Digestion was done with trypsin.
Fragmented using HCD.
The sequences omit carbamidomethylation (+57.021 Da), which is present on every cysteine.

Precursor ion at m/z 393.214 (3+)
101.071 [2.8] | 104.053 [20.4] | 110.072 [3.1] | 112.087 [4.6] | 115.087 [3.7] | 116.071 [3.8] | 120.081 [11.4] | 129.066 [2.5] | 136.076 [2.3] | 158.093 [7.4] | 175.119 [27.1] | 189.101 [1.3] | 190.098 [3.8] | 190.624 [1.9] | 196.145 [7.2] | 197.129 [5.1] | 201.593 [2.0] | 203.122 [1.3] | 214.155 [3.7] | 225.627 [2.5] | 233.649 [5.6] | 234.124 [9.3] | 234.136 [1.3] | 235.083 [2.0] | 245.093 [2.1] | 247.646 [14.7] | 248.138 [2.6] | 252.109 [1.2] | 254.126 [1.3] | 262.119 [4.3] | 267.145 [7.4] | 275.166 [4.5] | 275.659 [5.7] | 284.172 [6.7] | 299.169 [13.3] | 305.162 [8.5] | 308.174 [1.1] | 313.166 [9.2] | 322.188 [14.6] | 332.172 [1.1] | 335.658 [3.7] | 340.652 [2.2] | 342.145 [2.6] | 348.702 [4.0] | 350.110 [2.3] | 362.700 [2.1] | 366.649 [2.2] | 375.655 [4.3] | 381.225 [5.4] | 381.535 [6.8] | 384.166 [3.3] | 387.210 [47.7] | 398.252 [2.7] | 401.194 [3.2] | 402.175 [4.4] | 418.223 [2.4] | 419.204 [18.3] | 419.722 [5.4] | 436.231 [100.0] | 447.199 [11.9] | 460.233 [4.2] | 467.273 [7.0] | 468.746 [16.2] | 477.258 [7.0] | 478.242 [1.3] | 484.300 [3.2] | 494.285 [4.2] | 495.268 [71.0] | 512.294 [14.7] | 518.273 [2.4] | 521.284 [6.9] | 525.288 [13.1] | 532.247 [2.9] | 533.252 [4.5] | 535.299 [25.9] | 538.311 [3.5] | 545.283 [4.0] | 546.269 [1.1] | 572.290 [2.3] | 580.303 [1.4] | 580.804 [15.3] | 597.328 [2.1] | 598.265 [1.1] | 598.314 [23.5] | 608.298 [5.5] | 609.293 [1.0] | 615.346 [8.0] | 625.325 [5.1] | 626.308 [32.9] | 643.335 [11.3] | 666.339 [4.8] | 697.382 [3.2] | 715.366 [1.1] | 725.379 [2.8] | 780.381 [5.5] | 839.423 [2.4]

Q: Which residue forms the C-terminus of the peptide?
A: That is arginine (R).

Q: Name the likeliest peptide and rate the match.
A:
1) QIRNMVNFR (99%)

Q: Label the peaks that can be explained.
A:
mz,ion
436.231,y3
495.268,b4-NH3
387.210,p-H2O+++
626.308,b5-NH3
175.119,y1
535.299,y4
104.053,imm. M
419.204,y3-NH3
468.746,y7++
247.646,b4-H2O++
512.294,b4
322.188,y2
525.288,y8++
120.081,imm. F
643.335,b5
234.124,internal-NF-CO
313.166,b5-H2O++
305.162,y2-NH3
158.093,y1-NH3
780.381,y6
381.225,b3-NH3
419.722,b7-H2O++
625.325,b5-H2O
666.339,y5
112.087,imm. R-NH3
262.119,internal-NF
460.233,y7-NH3++
494.285,b4-H2O
214.155,a2
484.300,a4
725.379,b6-NH3
101.071,a1
398.252,b3
248.138,b4-NH3++
518.273,y4-NH3
839.423,b7-NH3
418.223,y3-H2O
362.700,b6-H2O++
190.624,b3-H2O++